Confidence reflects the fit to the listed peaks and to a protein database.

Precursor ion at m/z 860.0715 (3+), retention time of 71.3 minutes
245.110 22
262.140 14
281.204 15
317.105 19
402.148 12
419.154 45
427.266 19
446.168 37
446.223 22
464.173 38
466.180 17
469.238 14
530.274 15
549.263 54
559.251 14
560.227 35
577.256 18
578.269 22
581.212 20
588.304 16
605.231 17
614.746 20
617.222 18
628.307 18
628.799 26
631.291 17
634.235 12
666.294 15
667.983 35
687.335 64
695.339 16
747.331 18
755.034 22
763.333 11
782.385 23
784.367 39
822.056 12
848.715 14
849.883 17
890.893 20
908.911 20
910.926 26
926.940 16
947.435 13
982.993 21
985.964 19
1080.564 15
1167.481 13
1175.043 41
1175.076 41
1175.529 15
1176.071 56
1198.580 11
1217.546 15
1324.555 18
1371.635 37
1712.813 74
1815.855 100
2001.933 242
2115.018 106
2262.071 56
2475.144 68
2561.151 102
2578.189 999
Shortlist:
- DNSFIWTSEKDGFNHIYVYDK (prob. 99%)
Elemental formula: C119H164N28O37
Precursor error: +4.4 ppm
Share of listed intensity explained: 64%
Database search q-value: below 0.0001
Protein: Dipeptidyl-peptidase-4 (SAMN05444388_101522, A0A1M5GQZ5)
Organism: Flavobacterium johnsoniae
Measured neutral mass: 2577.193 Da
Residues whose order the peaks leave open: D1-N2, T7-D11, F13-N14, H15-I16, Y17-Y19, D20-K21
Fragment assignments:
m/z 262.14: y2
m/z 687.34: y5
m/z 469.24: y7 2+
m/z 1198.58: y9
m/z 628.31: y10 2+
m/z 1815.86: y15
m/z 2001.93: y16
m/z 2115.02: y17
m/z 2262.07: y18
m/z 1175.08: y19 2+
m/z 317.11: b3
m/z 464.17: b4
m/z 577.26: b5
m/z 763.33: b6
m/z 245.11: y2-NH3
m/z 446.17: b4-H2O
m/z 559.25: b5-H2O
m/z 560.23: b5-NH3
m/z 549.26: a5
m/z 2578.19: parent
m/z 446.22: internal TSEK

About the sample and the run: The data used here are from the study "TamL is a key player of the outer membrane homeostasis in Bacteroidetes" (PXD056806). The sample originates from Flavobacterium johnsoniae. Recorded for this sample: medium: CYE medium. Digestion protease: trypsin. The data come from timsTOF Pro.